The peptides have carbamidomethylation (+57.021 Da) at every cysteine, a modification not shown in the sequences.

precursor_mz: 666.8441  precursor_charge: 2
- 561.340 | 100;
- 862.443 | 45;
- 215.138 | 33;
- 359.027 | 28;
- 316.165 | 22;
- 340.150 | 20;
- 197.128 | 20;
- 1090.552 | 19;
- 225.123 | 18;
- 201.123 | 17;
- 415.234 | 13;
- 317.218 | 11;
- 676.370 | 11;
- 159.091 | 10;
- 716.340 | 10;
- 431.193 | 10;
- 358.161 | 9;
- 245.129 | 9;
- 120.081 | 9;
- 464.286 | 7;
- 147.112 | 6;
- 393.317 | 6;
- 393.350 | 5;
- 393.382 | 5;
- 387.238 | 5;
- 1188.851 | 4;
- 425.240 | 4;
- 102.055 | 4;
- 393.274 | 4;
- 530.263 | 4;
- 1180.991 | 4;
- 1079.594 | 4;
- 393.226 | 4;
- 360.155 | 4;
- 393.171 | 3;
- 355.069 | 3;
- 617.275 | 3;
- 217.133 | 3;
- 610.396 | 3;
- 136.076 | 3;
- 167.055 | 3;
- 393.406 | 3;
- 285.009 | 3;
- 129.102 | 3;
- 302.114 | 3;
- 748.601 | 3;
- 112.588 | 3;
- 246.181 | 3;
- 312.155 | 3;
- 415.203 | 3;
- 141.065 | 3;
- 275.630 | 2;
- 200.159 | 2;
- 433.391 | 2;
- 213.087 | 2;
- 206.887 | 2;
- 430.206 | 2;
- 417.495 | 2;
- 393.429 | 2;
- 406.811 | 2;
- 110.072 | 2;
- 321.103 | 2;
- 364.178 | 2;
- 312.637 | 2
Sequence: ELDIWDPFAVK [99%]
Theoretical neutral mass: 1331.6762 Da
Mass error: -1.9 ppm
Intensity explained: 66%
Source protein: T-complex protein 1 subunit gamma (A0A3Q0KEY1)
Location: 499-509
Protein's organism: Schistosoma mansoni
Precursor neutral mass: 1331.674 Da
Order not fixed by the main ion series: E1-L2
Peak assignments: 102.055 -> a1; 120.081 -> immonium F; 129.102 -> y1-H2O; 147.112 -> y1; 159.091 -> immonium W; 213.087 -> int DP; 215.138 -> a2; 217.133 -> int PF-CO; 225.123 -> b2-H2O; 245.129 -> int PF; 246.181 -> y2; 302.114 -> int WD; 316.165 -> int PFA; 317.218 -> y3; 340.150 -> b3-H2O; 358.161 -> b3; 360.155 -> int DPF; 415.234 -> int PFAV; 431.193 -> int DPFA; 464.286 -> y4; 561.340 -> y5; 676.370 -> y6; 862.443 -> y7; 1090.552 -> y9

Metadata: The sample was sourced from Schistosoma mansoni. Sample conditions: material: esophageal fragment of adult worm; time: adult, 45 days after mouse infection. Proteins were digested with trypsin. Run on Q Exactive HF.